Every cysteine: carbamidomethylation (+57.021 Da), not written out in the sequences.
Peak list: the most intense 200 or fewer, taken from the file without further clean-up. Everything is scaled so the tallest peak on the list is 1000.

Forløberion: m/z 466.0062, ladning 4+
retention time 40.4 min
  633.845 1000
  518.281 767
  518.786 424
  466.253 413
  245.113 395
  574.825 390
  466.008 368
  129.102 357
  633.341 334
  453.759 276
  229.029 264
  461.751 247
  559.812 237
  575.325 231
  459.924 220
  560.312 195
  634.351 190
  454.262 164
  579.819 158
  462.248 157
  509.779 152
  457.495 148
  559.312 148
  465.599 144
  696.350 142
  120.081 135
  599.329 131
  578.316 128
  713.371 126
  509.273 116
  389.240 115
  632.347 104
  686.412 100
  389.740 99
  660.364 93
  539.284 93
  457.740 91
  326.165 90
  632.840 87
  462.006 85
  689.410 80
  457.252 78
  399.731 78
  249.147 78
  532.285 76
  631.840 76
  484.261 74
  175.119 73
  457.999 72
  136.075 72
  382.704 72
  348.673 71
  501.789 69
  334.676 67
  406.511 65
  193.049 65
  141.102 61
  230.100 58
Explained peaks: 175.119 -> y1; 389.240 -> y6++; 453.759 -> y7++; 518.281 -> y8++; 574.825 -> y9++; 631.840 -> y10++; 660.364 -> y11++; 578.316 -> y14+++; 599.329 -> b5; 713.371 -> b6; 689.410 -> y5-NH3; 509.273 -> y8-H2O++; 509.779 -> y8-NH3++; 696.350 -> b6-NH3; 348.673 -> b6-NH3++; 461.751 -> p-NH3++++; 466.008 -> p++++; 136.075 -> imm Y; 389.740 -> y6++ isotope; 454.262 -> y7++ isotope; 462.006 -> p-NH3++++ isotope; 518.786 -> y8++ isotope; 575.325 -> y9++ isotope
Proposed peptides:
  KREQGNIEEAVRLYR, confident, 99%
Mods: none
Molecular formula: C79H133N27O25
Monoisotopic mass: 1859.9966 Da
Matched intensity: 43%
Bond coverage: 8 of 14
From protein: UDP-N-acetylglucosamine--peptide N-acetylglucosaminyltransferase 110 kDa subunit (OGT, O15294)
Measured neutral mass: 1859.996 Da
Order taken from the database: R2-Q4, A10-Y14

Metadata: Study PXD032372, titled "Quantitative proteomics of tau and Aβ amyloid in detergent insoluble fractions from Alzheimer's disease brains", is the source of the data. The sample under study is from Homo sapiens. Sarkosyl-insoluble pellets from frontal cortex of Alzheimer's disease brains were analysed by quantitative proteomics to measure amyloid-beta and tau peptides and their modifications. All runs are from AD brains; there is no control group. Sample conditions: material: frontal cortex; clinical group: Alzheimer's disease. Digestion protease: Lys-N. Instrument used: Orbitrap Eclipse. Fragmentation used: HCD.